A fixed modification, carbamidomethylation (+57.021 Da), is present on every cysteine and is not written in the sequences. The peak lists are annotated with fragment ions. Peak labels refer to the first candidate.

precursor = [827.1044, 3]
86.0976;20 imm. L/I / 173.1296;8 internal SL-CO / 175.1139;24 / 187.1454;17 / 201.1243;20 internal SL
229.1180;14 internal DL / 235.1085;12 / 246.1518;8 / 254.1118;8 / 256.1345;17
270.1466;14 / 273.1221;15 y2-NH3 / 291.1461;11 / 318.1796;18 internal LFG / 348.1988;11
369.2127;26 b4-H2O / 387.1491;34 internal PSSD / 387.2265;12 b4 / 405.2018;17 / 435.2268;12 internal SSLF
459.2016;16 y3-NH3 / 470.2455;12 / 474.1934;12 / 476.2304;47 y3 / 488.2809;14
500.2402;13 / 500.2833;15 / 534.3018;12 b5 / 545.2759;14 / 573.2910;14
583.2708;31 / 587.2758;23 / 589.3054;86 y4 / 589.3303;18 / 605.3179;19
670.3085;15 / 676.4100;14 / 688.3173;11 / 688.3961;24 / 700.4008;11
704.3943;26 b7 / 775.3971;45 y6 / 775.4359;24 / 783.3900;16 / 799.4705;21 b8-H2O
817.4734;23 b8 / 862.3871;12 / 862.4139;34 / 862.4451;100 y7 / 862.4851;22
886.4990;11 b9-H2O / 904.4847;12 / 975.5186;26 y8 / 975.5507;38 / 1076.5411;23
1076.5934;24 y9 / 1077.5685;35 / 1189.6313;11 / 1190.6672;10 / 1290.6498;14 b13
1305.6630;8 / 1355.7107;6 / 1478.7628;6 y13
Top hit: VSSLFGILSPSSDLTLSSVLWDR [very high]
Elemental formula: C112H179N27O36 | Protein: Nuclear pore complex protein Nup133 (NUP133, Q8WUM0) | Protein positions: 259-281 | Species: Homo sapiens | Observed mass: 2478.291 Da | Order not shown by the fragments: V1-L4, G6-I7, S9-P10, S11-D13, S18-V19, W21-R23

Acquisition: Sample: Homo sapiens. Deep single-shot proteome profiling of a human induced pluripotent stem cell line using a two-meter monolithic silica C18 capillary column without prefractionation. There are no experimental groups; runs appear to be repeated analyses of three samples. Recorded for this sample: strain: 585A1 induced pluripotent stem cell line; material: cells. Protease used: trypsin. Instrument = TripleTOF 5600.